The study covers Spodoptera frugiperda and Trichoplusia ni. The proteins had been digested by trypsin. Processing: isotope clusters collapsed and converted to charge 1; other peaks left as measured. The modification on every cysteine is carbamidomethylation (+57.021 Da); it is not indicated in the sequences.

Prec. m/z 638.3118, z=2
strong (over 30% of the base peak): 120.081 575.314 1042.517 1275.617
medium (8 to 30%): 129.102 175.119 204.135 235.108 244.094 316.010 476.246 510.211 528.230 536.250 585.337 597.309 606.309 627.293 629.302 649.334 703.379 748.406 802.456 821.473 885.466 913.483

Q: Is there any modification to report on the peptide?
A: Yes, the peptide is modified: oxidation on M8.

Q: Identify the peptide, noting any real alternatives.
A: ENFHVLGM(+15.99)QGK
Certainty: very high

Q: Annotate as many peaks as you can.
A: 120.081 immonium F, 129.102 y1-H2O, 204.135 y2, 244.094 b2, 510.211 b4-H2O, 528.230 b4, 536.250 y5, 585.337 y6-CH4SO, 627.293 b5, 629.302 p-H2O++, 649.334 y6, 748.406 y7, 821.473 y8-CH4SO, 885.466 y8, 1275.617 p

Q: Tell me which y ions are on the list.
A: y2, y5, y6, y7 and y8.

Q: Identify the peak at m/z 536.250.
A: The signal at m/z 536.250 corresponds to y5, namely the last 5 residues (GMQGK), charge 1+.